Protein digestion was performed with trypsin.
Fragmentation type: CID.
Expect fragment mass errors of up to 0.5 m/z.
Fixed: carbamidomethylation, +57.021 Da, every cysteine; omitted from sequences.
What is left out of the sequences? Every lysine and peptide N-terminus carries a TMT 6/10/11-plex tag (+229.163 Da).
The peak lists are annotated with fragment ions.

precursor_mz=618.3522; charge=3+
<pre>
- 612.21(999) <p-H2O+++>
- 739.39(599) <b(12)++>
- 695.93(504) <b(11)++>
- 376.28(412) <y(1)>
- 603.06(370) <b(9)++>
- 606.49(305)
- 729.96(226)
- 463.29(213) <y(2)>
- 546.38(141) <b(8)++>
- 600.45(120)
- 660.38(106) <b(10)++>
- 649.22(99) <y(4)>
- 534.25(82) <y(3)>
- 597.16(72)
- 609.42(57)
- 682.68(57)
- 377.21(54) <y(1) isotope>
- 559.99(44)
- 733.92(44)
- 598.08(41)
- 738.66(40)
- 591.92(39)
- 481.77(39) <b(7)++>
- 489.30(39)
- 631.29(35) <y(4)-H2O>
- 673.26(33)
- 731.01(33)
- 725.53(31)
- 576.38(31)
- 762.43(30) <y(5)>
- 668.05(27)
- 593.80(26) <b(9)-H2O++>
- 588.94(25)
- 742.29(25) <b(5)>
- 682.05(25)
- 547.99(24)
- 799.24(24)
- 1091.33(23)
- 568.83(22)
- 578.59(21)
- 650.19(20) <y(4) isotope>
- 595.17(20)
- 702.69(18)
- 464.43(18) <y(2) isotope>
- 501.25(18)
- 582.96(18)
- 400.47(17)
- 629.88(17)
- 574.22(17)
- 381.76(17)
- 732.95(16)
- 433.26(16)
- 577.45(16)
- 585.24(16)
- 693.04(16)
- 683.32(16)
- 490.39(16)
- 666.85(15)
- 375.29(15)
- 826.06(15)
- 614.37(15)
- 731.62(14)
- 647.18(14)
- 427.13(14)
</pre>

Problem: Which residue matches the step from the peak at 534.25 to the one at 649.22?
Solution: gap=114.97; residue=aspartate (D); residue mass=115.03

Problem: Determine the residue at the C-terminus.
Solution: Lysine, written K.

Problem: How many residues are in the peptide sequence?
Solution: Peptide length = 13 residues.

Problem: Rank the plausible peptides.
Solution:
#1 TAVLQGYEIDASK (0.99)

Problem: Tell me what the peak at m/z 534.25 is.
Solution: Assignment for m/z 534.25: y(3), i.e. the last 3 residues (ASK), charge 1+.

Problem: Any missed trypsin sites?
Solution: Zero.

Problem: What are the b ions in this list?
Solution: b5, b7, b8, b9, b10, b11 and b12.

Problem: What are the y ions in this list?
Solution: y1, y2, y3, y4 and y5.